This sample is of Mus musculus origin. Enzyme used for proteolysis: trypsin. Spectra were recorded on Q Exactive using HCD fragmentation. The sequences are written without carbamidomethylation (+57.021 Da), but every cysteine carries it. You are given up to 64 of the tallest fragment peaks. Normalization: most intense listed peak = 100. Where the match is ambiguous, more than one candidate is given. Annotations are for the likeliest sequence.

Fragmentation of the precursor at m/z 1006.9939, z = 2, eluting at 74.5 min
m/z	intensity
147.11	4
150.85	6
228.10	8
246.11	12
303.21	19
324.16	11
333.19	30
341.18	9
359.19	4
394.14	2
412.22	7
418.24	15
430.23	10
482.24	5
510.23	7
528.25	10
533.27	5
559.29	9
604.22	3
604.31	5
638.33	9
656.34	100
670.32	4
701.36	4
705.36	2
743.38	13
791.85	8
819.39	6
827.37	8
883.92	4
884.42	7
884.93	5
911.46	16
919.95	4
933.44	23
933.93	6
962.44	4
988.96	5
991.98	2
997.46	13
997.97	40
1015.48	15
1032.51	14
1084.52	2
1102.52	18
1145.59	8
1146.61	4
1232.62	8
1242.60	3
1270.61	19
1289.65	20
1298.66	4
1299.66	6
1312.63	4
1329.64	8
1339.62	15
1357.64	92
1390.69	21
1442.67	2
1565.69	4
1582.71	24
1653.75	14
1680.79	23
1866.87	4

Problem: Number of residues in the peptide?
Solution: It contains 19 residues.

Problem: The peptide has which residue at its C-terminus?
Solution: K, that is, lysine.

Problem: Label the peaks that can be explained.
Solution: 147.11 = y(1)+, 333.19 = y(2)+, 559.29 = y(4)+, 656.34 = y(5)+, 743.38 = y(6)+, 911.46 = y(8)+, 1312.63 = y(12)+, 919.95 = y(17)++, 246.11 = b(3)+, 701.36 = b(7)+, 1015.48 = b(10)+, 1102.52 = b(11)+, 1270.61 = b(13)+, 1357.64 = b(14)+, 1680.79 = b(17)+, 1866.87 = b(18)+, 933.93 = b(18)++, 638.33 = y(5)-H2O+, 228.10 = b(3)-H2O+, 1339.62 = b(14)-H2O+, 670.32 = b(14)-H2O++, 1329.64 = a(14)+, 324.16 = internal PPE, 510.23 = internal PPEW

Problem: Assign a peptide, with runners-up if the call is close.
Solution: SSAGLREGQESPASPPEWK
Chance of being right: 0.90
Other candidates: n/a

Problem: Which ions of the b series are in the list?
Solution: b3, b7, b10, b11, b13, b14, b17 and b18.

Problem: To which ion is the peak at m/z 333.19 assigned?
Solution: That's y(2)+ at m/z 333.19, in other words the last 2 residues (WK), charge 1+.

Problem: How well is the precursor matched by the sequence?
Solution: The m/z calculates to 1006.9872, so the error is +6.6 ppm.

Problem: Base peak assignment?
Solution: m/z 656.34 is labelled y(5)+, which refers to the last 5 residues (PPEWK), charge 1+.